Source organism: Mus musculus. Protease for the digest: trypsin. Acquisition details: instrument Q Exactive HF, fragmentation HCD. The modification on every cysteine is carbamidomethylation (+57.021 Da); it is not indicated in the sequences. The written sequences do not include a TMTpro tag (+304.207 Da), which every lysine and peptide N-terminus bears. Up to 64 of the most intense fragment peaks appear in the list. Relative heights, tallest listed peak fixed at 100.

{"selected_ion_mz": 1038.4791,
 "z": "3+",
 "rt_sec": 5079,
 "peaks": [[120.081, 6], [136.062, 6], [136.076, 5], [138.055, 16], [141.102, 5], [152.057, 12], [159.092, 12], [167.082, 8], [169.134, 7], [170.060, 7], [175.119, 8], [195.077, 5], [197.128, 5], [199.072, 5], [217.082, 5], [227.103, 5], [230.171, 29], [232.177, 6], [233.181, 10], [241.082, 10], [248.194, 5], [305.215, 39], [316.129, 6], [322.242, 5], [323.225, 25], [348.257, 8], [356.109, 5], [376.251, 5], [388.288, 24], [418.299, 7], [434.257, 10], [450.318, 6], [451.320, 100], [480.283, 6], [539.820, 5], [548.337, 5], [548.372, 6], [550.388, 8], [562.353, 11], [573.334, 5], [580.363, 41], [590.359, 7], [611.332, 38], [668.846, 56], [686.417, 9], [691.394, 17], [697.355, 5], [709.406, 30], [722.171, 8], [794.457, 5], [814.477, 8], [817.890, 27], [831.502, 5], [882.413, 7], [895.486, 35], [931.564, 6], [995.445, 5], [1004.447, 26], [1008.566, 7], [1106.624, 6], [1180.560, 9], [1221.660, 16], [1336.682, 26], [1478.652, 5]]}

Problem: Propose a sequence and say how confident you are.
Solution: ERIQQFDDGGS[Phospho]DEEDIWEEK
Reliability: 0.99

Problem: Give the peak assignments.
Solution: 451.32 y1, 580.36 y2, 709.41 y3, 895.49 y4, 1008.57 y5, 434.26 b1, 590.36 b2, 831.50 b4, 480.28 b5^2, 1106.62 b6, 1221.66 b7, 611.33 b7^2, 1336.68 b8, 668.85 b8^2, 697.36 b9^2, 562.35 y2-H2O, 691.39 y3-H2O, 573.33 b2-NH3, 686.42 b3-NH3, 814.48 b4-NH3, 817.89 b12-H3PO4^2, 882.41 b13-H3PO4^2, 1004.45 b15-H3PO4^2, 316.13 int. WE, 120.08 imm. F, 159.09 imm. W, 305.22 tag ion

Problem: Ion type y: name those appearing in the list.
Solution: y1, y2, y3, y4 and y5.